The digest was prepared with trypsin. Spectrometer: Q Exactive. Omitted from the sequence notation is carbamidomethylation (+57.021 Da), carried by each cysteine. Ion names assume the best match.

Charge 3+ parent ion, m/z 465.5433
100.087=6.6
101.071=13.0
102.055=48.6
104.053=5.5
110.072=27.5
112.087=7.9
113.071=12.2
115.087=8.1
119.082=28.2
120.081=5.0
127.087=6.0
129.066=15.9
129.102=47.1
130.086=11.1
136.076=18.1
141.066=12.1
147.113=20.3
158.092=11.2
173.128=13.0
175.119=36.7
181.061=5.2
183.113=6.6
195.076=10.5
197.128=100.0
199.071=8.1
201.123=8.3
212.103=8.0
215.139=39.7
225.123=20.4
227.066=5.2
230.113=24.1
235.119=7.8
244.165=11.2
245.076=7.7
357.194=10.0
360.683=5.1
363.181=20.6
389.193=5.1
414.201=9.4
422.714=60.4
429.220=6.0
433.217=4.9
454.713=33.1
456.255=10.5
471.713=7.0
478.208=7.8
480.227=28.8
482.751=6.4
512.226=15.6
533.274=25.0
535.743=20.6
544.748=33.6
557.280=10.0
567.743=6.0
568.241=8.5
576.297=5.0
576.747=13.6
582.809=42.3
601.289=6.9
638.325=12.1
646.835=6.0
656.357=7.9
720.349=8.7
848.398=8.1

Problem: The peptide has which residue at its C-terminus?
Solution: Arginine (R).

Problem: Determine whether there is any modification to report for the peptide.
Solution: Yes, oxidation on M5.

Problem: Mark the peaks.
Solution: [(175.119, "y1"), (363.181, "y3"), (454.713, "y7++"), (512.226, "y8++"), (576.747, "y9++"), (158.092, "y1-NH3"), (422.714, "y7-CH4SO++"), (480.227, "y8-CH4SO++"), (544.748, "y9-CH4SO++"), (567.743, "y9-H2O++"), (225.123, "b2-H2O"), (102.055, "a1"), (215.139, "a2"), (101.071, "imm(Q)"), (104.053, "imm(M)"), (112.087, "imm(R-NH3)")]

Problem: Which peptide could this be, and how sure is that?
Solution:
* ELEDM[Oxidation]RQNGMR, probability 0.90
* ELEDMRQNGM[Oxidation]R, probability 0.10
The peaks do not settle the modification site.